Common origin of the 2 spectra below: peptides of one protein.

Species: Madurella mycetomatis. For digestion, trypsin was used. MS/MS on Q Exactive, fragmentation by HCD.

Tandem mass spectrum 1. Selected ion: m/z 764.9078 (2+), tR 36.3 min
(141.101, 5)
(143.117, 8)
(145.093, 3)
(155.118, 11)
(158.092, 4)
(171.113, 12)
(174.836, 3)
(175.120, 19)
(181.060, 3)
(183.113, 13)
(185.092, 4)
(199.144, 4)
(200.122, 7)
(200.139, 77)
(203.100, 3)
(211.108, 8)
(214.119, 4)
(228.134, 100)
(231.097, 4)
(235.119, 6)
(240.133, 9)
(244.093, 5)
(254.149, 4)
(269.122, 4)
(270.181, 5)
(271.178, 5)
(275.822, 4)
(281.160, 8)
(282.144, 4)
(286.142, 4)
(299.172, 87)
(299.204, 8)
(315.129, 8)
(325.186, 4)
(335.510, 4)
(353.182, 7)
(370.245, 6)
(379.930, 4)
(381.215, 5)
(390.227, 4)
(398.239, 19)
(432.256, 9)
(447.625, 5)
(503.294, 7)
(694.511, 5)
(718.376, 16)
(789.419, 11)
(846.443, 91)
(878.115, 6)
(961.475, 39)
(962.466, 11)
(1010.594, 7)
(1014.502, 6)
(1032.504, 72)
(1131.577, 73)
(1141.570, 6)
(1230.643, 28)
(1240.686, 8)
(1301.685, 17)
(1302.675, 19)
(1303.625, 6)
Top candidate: NIAVVADGASQAGLSR 99%
What each peak is: 228.134 = b2, 846.443 = y9, 299.172 = b3, 200.139 = a2, 1131.577 = y12, 1032.504 = y11, 961.475 = y10, 1230.643 = y13, 175.120 = y1, 398.239 = b4, 1301.685 = y14, 718.376 = y7, 171.113 = int(AV), 789.419 = y8, 432.256 = y4, 281.160 = b3-H2O, 211.108 = b2-NH3, 143.117 = int(AV-CO), 315.129 = int(ADGA), 503.294 = y5, 1014.502 = y11-H2O, 370.245 = a4, 244.093 = int(ADG), 271.178 = a3, 270.181 = int(AVV), 381.215 = b4-NH3, 282.144 = b3-NH3, 199.144 = int(VV), 286.142 = int(VAD), 158.092 = y1-NH3

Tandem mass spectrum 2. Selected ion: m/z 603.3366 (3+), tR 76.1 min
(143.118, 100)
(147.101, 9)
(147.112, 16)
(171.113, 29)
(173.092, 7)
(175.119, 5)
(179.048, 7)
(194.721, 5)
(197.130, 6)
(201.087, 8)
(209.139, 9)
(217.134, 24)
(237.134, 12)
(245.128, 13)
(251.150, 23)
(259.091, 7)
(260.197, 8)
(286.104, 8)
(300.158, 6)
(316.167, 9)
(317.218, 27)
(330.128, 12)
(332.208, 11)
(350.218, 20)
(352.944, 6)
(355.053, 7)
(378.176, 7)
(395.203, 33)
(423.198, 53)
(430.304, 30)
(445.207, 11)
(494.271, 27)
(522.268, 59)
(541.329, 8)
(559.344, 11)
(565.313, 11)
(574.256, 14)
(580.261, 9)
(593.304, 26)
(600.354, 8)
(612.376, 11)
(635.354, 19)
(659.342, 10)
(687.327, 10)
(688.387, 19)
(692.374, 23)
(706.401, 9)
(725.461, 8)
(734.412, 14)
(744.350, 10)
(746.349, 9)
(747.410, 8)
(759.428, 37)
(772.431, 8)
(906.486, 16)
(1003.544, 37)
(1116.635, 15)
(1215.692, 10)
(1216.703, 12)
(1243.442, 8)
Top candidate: AVGDLHVLPFAEELGLK 99%
What each peak is: 143.118 = a2, 423.198 = int(GDLH), 759.428 = y7, 1003.544 = y9, 430.304 = y4, 171.113 = b2, 317.218 = y3, 593.304 = b6, 217.134 = int(PF-CO), 692.374 = b7, 251.150 = int(LH), 350.218 = int(LHV), 688.387 = y6, 906.486 = y8, 147.112 = y1, 1116.635 = y10, 245.128 = int(PF), 330.128 = int(AEE), 1216.703 = y11 M+1, 237.134 = int(HV), 445.207 = int(PFAE), 565.313 = a6, 559.344 = y5, 1215.692 = y11, 209.139 = int(HV-CO), 316.167 = int(PFA), 201.087 = int(AE), 541.329 = y5-H2O, 260.197 = y2, 259.091 = int(EE), 173.092 = int(AE-CO)

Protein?
Cytochrome b-c1 complex subunit 2, mitochondrial (MMYC01_202011, A0A175WDA3).

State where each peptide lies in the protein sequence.
NIAVVADGASQAGLSR (218-233), AVGDLHVLPFAEELGLK (439-455).

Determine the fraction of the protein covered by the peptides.
6% coverage, from 33 of 551 residues.